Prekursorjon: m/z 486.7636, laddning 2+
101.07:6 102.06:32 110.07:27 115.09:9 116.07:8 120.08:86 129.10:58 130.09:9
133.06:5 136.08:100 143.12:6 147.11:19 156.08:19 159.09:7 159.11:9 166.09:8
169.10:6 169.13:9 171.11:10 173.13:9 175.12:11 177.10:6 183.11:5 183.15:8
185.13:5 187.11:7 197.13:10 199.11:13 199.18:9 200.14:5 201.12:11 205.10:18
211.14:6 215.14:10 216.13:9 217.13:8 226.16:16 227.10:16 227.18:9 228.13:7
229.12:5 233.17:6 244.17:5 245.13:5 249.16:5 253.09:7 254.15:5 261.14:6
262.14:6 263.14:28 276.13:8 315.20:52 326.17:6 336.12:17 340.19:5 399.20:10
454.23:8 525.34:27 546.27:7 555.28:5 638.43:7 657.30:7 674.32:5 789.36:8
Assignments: none made
Candidate sequences: unidentified

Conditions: Proteins were cut into peptides with trypsin. Instrument: Q Exactive; fragmentation: HCD.